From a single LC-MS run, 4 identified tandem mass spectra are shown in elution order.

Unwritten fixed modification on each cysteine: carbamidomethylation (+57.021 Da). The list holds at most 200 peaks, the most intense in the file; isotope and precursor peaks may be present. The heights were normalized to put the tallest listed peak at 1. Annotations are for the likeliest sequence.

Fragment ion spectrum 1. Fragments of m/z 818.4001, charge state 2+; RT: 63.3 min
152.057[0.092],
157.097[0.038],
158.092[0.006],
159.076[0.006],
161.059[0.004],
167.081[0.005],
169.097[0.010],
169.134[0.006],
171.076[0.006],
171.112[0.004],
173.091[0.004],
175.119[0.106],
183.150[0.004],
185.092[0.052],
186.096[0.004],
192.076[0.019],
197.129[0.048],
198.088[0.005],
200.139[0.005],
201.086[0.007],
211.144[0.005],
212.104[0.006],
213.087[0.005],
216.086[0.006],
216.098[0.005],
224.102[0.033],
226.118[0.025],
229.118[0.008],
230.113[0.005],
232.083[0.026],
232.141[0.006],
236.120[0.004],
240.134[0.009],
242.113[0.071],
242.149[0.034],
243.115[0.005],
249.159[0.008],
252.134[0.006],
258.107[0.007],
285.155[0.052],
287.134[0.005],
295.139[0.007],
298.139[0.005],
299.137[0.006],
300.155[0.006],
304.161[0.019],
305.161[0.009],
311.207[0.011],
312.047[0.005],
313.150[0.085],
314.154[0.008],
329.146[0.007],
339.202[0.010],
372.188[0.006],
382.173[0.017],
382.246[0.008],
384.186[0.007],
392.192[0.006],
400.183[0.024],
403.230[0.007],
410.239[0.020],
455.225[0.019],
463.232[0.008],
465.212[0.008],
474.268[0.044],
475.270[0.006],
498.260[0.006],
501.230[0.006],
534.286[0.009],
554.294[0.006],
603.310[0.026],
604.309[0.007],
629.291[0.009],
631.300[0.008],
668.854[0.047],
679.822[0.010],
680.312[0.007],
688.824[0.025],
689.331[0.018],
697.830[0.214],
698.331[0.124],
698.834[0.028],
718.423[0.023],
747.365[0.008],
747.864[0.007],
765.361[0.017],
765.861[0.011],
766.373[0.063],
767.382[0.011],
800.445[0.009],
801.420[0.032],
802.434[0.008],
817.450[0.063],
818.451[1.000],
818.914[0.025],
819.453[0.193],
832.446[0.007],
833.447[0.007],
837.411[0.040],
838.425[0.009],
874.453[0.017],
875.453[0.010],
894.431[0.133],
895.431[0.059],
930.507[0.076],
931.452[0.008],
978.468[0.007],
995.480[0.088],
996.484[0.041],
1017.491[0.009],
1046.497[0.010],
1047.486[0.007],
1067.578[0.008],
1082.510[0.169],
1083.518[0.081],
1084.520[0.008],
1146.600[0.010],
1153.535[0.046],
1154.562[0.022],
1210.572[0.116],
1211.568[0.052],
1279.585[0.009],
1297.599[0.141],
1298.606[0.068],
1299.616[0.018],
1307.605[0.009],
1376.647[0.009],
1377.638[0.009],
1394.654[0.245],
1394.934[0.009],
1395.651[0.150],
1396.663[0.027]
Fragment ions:
* 1394.654 = y14+
* 697.830 = y14++
* 1082.510 = y10+
* 1395.651 = y14+ iso1
* 1297.599 = y13+
* 894.431 = y8+
* 698.331 = y14++ iso1
* 1210.572 = y12+
* 175.119 = y1+
* 995.480 = y9+
* 313.150 = internal-PSGA
* 1083.518 = y10+ iso1
* 242.113 = internal-PSG
* 1298.606 = y13+ iso1
* 766.373 = y6+
* 895.431 = y8+ iso1
* 185.092 = internal-PS
* 1211.568 = y12+ iso1
* 197.129 = internal-VP
* 474.268 = y4+
* 996.484 = y9+ iso1
* 837.411 = y7+
* 157.097 = internal-PS-CO
* 242.149 = b3+
* 224.102 = internal-PSG-H2O
* 698.834 = y14++ iso2
* 1396.663 = y14+ iso2
* 603.310 = y5+
* 688.824 = y14-H2O++
* 400.183 = internal-PSGAS
* 304.161 = y2+
* 1299.616 = y13+ iso2
* 689.331 = y14-H2O++ iso1
* 767.382 = y6+ iso1
* 311.207 = a4+
* 339.202 = b4+
* 1376.647 = y14-H2O+
* 1279.585 = y13-H2O+
* 747.365 = y15++
* 314.154 = internal-PSGA iso1
* 1084.520 = y10+ iso2
* 229.118 = internal-VE
* 403.230 = y3+
* 604.309 = y5+ iso1
* 747.864 = y15++ iso1
* 201.086 = internal-EA
* 212.104 = internal-TGA-H2O
* 475.270 = y4+ iso1
* 169.134 = internal-VP-CO
* 554.294 = b7+
* 501.230 = internal-PSGAST
* 158.092 = y1-NH3+
* 159.076 = internal-AS
* 300.155 = internal-EAV
* 167.081 = internal-PS-H2O
* 230.113 = internal-TGA
* 198.088 = internal-SGA-H2O
* 243.115 = internal-PSG iso1
* 287.134 = y2-NH3+
* 216.098 = internal-SGA
* 186.096 = internal-PS iso1
* 173.091 = internal-EA-CO
* 171.112 = internal-AV
Assignment: AAVPSGASTGAYEAVER
Confidence in the match: 99%
Theoretical neutral mass: 1634.7900 Da
Species: Ruegeria pomeroyi
Measured neutral mass: 1634.786 Da

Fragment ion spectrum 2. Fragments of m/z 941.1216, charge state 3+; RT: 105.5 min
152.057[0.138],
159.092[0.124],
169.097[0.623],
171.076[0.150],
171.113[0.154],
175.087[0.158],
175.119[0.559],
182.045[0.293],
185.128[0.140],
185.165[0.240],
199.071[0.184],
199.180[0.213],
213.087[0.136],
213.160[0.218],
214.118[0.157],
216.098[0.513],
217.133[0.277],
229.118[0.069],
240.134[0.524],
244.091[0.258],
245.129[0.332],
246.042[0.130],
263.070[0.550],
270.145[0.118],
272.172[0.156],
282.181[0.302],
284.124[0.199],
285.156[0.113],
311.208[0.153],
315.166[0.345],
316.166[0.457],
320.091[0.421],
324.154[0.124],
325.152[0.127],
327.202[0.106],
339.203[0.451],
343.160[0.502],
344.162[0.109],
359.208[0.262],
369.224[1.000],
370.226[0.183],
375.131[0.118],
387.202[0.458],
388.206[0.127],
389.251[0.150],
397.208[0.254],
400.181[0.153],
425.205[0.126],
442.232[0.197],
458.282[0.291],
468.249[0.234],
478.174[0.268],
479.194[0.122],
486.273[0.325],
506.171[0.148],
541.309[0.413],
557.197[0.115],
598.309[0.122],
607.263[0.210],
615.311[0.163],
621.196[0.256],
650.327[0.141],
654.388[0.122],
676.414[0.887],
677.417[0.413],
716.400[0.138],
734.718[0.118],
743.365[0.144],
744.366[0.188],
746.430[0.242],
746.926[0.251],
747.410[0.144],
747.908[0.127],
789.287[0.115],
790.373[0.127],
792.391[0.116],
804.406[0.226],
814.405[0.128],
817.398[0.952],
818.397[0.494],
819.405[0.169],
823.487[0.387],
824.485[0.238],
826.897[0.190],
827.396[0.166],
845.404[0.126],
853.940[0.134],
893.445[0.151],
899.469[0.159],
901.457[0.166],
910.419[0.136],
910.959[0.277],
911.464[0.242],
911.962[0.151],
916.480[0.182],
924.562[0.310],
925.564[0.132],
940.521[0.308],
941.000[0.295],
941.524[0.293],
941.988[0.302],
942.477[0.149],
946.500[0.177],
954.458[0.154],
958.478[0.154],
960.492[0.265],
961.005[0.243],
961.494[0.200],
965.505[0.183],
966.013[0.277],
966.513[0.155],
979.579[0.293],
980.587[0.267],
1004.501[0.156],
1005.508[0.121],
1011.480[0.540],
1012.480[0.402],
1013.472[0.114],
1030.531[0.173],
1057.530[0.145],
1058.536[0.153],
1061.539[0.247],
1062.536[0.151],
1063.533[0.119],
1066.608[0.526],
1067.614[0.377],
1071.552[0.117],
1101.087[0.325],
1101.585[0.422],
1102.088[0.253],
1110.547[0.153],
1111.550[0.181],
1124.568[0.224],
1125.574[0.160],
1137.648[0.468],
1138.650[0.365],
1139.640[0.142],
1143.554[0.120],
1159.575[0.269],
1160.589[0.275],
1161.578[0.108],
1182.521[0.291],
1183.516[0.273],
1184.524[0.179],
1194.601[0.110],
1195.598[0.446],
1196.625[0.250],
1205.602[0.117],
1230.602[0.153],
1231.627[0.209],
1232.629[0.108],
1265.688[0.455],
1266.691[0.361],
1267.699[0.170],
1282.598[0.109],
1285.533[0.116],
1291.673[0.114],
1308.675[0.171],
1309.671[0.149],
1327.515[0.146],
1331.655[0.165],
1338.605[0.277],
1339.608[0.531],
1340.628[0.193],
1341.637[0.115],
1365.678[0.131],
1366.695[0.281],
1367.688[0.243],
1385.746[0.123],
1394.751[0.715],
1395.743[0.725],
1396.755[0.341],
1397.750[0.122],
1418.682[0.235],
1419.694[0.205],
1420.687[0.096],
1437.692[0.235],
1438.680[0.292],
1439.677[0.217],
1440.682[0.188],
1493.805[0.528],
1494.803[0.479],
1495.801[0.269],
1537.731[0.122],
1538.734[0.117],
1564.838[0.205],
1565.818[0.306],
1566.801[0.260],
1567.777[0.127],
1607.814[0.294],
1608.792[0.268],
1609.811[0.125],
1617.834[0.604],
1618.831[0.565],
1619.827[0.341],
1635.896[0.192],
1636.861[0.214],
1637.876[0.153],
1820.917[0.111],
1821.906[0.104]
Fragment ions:
* 817.398 = y8+
* 175.119 = y1+
* 263.070 = b2+
* 1011.480 = y10+
* 818.397 = y8+ iso1
* 1195.598 = y12+
* 1101.585 = y23++ iso1
* 320.091 = b3+
* 1012.480 = y10+ iso1
* 1101.087 = y23++
* 1607.814 = y17+
* 910.959 = y19++
* 478.174 = a4+
* 960.492 = y20++
* 621.196 = b5+
* 1102.088 = y23++ iso2
* 911.464 = y19++ iso1
* 804.406 = y17++
* 1124.568 = y11+
* 607.263 = y6+
* 199.071 = b2-CH4SO+
* 1308.675 = y13+
* 819.405 = y8+ iso2
* 1125.574 = y11+ iso1
* 954.458 = y9+
* 911.962 = y19++ iso2
* 1309.671 = y13+ iso1
* 506.171 = b4+
* 853.940 = y18++
* 159.092 = imm. W
* 598.309 = y12++
* 789.287 = b7+
* 557.197 = b5-CH4SO+
* 1820.917 = y19+
* 1821.906 = y19+ iso1
Assignment: DM[Oxidation]GWDPAIVNVNGGAIAIGHPIGASGCR
Confidence in the match: 99%
Theoretical neutral mass: 2820.3436 Da
Species: Ruegeria pomeroyi
Measured neutral mass: 2820.343 Da

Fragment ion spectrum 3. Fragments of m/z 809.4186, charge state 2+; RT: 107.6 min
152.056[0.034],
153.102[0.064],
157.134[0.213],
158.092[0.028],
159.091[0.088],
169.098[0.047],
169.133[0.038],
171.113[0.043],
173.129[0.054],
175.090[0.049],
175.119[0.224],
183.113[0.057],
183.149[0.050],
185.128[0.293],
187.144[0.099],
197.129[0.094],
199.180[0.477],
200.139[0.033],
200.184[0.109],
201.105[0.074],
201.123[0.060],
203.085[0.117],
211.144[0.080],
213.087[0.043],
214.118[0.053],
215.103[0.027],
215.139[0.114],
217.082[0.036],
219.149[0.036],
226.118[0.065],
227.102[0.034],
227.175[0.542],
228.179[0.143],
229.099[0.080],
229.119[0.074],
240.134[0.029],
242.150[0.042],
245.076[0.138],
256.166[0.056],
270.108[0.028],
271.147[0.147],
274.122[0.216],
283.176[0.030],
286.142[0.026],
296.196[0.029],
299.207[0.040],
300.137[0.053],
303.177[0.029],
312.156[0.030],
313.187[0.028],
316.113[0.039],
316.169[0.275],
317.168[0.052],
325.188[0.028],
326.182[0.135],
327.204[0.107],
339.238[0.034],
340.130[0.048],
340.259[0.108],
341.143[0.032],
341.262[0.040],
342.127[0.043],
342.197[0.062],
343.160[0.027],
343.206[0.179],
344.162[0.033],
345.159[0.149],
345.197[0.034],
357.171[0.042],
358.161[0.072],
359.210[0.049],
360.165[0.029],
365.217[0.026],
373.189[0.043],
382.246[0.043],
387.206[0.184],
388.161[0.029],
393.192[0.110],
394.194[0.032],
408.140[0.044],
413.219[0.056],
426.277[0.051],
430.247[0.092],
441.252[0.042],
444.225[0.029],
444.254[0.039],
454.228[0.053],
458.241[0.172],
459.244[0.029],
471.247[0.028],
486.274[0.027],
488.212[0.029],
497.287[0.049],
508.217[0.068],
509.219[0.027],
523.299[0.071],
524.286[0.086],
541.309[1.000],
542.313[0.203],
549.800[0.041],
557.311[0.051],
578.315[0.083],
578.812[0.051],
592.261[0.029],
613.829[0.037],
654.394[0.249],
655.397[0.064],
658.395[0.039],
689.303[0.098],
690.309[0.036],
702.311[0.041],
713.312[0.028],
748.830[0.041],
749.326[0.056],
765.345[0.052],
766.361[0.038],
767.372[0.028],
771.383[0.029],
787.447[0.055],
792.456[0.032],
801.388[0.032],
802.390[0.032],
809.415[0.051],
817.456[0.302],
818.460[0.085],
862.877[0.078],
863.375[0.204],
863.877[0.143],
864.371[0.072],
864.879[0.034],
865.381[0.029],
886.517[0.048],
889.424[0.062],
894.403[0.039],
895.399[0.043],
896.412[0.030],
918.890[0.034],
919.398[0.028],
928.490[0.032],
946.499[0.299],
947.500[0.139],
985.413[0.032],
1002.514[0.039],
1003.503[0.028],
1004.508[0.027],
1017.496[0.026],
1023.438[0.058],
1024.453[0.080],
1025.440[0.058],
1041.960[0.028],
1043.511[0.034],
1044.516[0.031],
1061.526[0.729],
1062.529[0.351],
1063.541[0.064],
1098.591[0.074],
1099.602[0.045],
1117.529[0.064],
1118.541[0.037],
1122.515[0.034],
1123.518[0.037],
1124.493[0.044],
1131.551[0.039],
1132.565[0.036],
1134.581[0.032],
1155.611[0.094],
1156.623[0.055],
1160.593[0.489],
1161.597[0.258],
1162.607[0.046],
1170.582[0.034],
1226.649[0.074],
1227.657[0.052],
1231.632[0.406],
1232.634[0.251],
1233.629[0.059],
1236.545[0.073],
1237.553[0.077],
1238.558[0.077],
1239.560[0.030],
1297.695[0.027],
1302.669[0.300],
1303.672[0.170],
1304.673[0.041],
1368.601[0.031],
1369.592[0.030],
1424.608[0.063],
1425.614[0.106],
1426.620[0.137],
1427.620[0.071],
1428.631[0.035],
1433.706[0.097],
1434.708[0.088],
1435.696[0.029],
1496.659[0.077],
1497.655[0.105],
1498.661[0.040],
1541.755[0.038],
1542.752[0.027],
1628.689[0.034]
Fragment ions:
* 541.309 = y5+
* 1061.526 = y9+
* 1160.593 = y10+
* 1231.632 = y11+
* 1062.529 = y9+ iso1
* 817.456 = y7+
* 1302.669 = y12+
* 946.499 = y8+
* 185.128 = b2+
* 316.169 = b3+
* 1161.597 = y10+ iso1
* 1232.634 = y11+ iso1
* 654.394 = y6+
* 175.119 = y1+
* 274.122 = internal-MAA
* 157.134 = a2+
* 542.313 = y5+ iso1
* 387.206 = b4+
* 343.206 = y3+
* 458.241 = b5+
* 1303.672 = y12+ iso1
* 947.500 = y8+ iso1
* 245.076 = internal-DE
* 326.182 = y3-NH3+
* 203.085 = internal-MA
* 1433.706 = y13+
* 430.247 = a5+
* 1434.708 = y13+ iso1
* 524.286 = y5-NH3+
* 818.460 = y7+ iso1
* 211.144 = internal-IP
* 523.299 = y5-H2O+
* 655.397 = y6+ iso1
* 1063.541 = y9+ iso2
* 1233.629 = y11+ iso2
* 557.311 = b6+
* 809.415 = p++
* 183.149 = internal-IP-CO
* 175.090 = internal-MA-CO
* 359.210 = a4+
* 169.098 = internal-PA
* 1162.607 = y10+ iso2
* 408.140 = internal-DEY
* 171.113 = internal-AV
* 373.189 = internal-MAAV
* 242.150 = internal-AAV
* 1304.673 = y12+ iso2
* 444.254 = y4+
* 217.082 = internal-DE-CO
* 1043.511 = y9-H2O+
* 802.390 = b8+ iso1
* 928.490 = y8-H2O+
* 801.388 = b8+
* 1044.516 = y9-H2O+ iso1
* 459.244 = b5+ iso1
* 158.092 = y1-NH3+
* 215.103 = internal-VD
* 286.142 = internal-AVD
Assignment: ALMAAVDEYIPTPAR
Confidence in the match: 99%
Theoretical neutral mass: 1616.8232 Da
Species: Ruegeria pomeroyi
Measured neutral mass: 1616.823 Da

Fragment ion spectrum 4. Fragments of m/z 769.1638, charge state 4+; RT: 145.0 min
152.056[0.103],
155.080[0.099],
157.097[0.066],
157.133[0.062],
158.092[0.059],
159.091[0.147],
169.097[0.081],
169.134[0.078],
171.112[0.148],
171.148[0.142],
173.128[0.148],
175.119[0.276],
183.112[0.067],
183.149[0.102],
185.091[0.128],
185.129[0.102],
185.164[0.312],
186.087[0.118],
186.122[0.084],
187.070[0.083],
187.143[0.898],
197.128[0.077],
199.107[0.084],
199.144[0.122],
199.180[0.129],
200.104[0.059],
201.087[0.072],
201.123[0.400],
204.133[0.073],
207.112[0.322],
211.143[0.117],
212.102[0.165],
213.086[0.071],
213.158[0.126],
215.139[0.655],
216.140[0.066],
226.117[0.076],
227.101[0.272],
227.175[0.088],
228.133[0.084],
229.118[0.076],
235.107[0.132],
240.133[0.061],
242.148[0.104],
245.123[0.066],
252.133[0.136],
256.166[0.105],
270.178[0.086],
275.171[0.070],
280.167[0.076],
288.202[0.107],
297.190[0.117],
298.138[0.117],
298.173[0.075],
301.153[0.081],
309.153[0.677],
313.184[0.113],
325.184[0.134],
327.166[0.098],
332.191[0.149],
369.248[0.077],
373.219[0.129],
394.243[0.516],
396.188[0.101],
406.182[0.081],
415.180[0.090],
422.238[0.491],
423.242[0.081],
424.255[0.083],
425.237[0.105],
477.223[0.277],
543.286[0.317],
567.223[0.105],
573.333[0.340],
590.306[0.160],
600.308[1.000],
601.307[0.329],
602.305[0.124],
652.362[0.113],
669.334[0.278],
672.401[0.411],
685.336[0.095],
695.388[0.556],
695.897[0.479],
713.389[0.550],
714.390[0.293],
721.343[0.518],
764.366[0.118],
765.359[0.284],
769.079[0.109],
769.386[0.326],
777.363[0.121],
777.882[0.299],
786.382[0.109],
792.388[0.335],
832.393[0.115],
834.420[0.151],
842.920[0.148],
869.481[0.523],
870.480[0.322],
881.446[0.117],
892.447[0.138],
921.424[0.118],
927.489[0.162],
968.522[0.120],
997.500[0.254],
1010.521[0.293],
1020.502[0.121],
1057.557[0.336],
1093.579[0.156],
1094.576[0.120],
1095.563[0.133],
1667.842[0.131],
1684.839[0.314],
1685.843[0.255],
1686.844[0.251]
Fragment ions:
* 600.308 = y7+
* 309.153 = internal-PPGG
* 695.388 = y16++
* 713.389 = y8+
* 869.481 = y10+
* 422.238 = internal-PPGGI
* 792.388 = b7-H2O+
* 601.307 = y7+ iso1
* 870.480 = y10+ iso1
* 543.286 = y6+
* 1684.839 = b15+
* 714.390 = y8+ iso1
* 669.334 = b12++
* 1685.843 = b15+ iso1
* 1686.844 = b15+ iso2
* 212.102 = internal-PGG
* 332.191 = y4+
* 842.920 = b15++
* 252.133 = internal-PPG
* 325.184 = internal-PGGI
* 602.305 = y7+ iso2
* 777.363 = b14-H2O++
* 186.087 = internal-GAG
* 786.382 = b14++
* 256.166 = internal-VGV
* 415.180 = internal-EGLD
* 270.178 = internal-GIV
* 186.122 = y2-H2O+
* 228.133 = internal-GGI
* 424.255 = internal-PGGIV
* 423.242 = internal-PPGGI iso1
* 369.248 = internal-IVGV
* 280.167 = internal-SLP-H2O
* 298.173 = internal-SLP
* 204.133 = y2+
* 275.171 = y3+
Assignment: HMGDKQLIEGLDFSLPPGGIVGVIGPNGAGK
Confidence in the match: 90%
Theoretical neutral mass: 3072.6066 Da
Species: Ruegeria pomeroyi
Measured neutral mass: 3072.626 Da

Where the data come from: The study covers Alteromonas macleodii and Ruegeria pomeroyi DSS-3. Sample details: strain: DSS-3; material: cells; medium: glucose + acetate. The protein sample was treated with trypsin for digestion. The data come from Orbitrap Fusion.